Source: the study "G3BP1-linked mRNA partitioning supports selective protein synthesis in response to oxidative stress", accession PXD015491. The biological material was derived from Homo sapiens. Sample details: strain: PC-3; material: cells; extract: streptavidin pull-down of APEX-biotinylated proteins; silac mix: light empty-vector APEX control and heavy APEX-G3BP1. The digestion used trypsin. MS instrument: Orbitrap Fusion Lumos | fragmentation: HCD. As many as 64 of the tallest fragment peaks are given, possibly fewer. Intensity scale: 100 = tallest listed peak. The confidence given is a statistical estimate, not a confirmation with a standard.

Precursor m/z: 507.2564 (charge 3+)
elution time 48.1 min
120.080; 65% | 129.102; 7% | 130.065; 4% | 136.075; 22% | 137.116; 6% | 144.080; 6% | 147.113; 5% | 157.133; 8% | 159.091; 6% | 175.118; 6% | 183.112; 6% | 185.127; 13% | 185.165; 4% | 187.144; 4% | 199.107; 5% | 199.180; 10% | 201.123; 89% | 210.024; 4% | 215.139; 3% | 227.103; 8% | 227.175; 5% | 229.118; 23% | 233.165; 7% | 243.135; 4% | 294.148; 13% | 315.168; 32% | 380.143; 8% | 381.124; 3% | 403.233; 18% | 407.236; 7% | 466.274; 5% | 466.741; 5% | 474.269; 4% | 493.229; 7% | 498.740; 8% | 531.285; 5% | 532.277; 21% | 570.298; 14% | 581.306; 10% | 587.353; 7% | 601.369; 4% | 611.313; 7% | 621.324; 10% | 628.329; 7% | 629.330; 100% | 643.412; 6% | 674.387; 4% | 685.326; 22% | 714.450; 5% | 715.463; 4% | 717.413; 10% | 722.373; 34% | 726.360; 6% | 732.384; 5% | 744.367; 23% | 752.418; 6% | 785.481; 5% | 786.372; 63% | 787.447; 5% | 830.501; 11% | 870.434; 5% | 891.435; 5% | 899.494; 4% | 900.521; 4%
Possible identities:
1. SK[+8.0142]IEDYFPEFAR[+10.0083], 0.99
Modifications: a heavy SILAC label on K2 and a heavy SILAC label on R12 | Formula: C58[13C]12H100N10[15N]6O21 | Theoretical neutral mass: 1518.7474 Da | Precursor error: +0.0 ppm | Cleavages seen: 7 of 11 | Protein match: Guanine nucleotide-binding protein G(s) subunit alpha isoforms short (GNAS, P63092) | Protein's organism: Homo sapiens | Measured neutral mass: 1518.747 Da | Order not fixed by the main ion series: S1-E4, F10-A11
Identified fragments:
ion	m/z
F immonium	120.08
Y immonium	136.08
y1	185.13
y5²⁺	315.17
y3	403.23
b4	466.27
y4	532.28
b5	581.31
y5-H2O	611.31
y5	629.33
b6-H2O	726.36
b6	744.37
b7	891.44